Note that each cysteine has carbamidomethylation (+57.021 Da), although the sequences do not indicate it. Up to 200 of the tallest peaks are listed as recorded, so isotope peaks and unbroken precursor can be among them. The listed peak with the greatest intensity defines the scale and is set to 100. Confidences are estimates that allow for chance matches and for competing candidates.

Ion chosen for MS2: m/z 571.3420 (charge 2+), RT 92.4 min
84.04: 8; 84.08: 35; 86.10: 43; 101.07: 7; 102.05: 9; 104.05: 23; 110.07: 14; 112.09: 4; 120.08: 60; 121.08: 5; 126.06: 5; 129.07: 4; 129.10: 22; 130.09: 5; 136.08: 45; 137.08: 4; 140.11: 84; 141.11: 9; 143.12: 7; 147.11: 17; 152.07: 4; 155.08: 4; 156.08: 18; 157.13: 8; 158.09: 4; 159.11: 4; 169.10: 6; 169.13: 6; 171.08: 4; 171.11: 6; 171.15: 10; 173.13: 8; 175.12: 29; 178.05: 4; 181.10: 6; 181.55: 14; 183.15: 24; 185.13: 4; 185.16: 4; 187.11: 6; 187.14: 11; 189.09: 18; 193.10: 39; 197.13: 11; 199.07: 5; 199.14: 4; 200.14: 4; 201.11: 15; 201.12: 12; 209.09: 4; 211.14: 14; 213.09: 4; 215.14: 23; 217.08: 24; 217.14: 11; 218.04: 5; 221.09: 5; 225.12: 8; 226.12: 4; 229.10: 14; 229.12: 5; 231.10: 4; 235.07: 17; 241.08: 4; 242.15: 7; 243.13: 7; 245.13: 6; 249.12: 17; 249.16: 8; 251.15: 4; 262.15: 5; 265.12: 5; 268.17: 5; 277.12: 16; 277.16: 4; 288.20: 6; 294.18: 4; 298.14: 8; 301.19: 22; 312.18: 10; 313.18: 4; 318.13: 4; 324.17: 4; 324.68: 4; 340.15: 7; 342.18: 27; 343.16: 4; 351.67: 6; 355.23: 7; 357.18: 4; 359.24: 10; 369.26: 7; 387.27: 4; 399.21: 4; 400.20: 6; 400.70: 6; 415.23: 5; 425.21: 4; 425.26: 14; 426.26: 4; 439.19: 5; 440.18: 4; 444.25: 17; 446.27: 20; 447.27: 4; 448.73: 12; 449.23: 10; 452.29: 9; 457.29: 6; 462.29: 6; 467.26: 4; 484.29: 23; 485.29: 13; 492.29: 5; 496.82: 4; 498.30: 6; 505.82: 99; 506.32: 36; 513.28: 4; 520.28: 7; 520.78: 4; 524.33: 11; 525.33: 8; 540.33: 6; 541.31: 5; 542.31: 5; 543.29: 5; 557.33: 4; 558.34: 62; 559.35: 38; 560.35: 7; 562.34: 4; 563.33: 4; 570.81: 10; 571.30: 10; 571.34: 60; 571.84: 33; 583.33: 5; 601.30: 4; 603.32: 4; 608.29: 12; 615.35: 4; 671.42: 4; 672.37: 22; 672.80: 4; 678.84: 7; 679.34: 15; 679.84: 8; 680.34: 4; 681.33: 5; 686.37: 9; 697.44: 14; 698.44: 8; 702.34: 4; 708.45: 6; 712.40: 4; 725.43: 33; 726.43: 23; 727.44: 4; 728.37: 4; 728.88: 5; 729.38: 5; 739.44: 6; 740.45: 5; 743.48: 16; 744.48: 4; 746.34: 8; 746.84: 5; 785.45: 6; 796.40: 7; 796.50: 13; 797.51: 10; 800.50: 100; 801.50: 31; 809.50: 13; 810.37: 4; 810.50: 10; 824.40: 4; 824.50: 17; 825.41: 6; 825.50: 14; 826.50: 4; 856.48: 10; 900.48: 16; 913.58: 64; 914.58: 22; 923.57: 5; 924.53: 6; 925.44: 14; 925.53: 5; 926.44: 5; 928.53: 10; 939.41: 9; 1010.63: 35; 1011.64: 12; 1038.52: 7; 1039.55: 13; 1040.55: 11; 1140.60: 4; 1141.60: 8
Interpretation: MPLGK[+56.0262]LSK[+56.0262]R
Est. probability: 0.90
Chemical formula: C51H92N14O13S
Precursor mass error: +0.5 ppm
Cleavages seen: 8 of 8
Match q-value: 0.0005
From protein: Poly [ADP-ribose] polymerase 1 (PARP1, P09874)
Observed mass: 1140.669 Da
Ions assigned: 86.10: L/I immonium | 104.05: M immonium | 112.09: R-NH3 immonium | 158.09: y1-NH3+ | 175.12: y1+ | 201.11: a2+ | 229.10: b2+ | 268.17: int. PLG | 324.17: b3-H2O+ | 342.18: b3+ | 355.23: int. LGK[+56.0262] | 359.24: y2+ | 399.21: b4+ | 446.27: y3+ | 447.27: y3+ isotope | 452.29: int. PLGK[+56.0262] | 457.29: y7++ | 484.29: b8++ | 496.82: y8-H2O++ | 505.82: y8++ | 506.32: y8++ isotope | 562.34: prec-H2O++ | 571.34: prec++ | 571.84: prec++ isotope | 583.33: b5+ | 743.48: y5+ | 744.48: y5+ isotope | 800.50: y6+ | 801.50: y6+ isotope | 913.58: y7+ | 914.58: y7+ isotope | 1010.63: y8+ | 1011.64: y8+ isotope

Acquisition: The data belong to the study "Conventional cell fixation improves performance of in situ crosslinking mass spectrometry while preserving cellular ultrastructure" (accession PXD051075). Organisms in this study: Escherichia coli and Homo sapiens. Sample details: strain: A549; material: cells; treatment: 4% formaldehyde fixation; dose: 1 mM labeling reagent; time: 30 min labeling; medium: Ham's F-12K with 10% FBS. Protein digestion was performed with trypsin. The peptide ions were fragmented by HCD; the mass spectrometer was Orbitrap Eclipse.